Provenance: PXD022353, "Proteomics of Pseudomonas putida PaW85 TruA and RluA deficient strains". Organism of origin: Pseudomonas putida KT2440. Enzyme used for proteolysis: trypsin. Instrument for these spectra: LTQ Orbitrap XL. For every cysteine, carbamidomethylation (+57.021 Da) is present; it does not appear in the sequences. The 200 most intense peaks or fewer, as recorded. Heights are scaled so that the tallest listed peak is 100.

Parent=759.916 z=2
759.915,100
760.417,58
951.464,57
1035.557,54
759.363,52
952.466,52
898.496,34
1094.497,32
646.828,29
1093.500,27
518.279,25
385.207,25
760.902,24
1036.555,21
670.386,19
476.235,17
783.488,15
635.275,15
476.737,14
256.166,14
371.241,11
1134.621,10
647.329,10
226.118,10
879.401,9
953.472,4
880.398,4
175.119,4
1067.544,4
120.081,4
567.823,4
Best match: AAIEVHDIGLEPVR [99%]
Formula: C67H111N19O21 | Calculated mass: 1517.8202 Da | Bonds covered: 7 of 13 | Protein: Sulphite reductase hemoprotein, beta subunit (cysI, Q88KB9) | Residues: 178-191
Annotated peaks: 759.915 [precursor^2] | 760.417 [precursor^2 13C] | 1035.557 [y9] | 898.496 [y8] | 518.279 [y9^2] | 385.207 [b4] | 1036.555 [y9 13C] | 670.386 [y6] | 256.166 [b3] | 371.241 [y3] | 1134.621 [y10] | 175.119 [y1] | 567.823 [y10^2]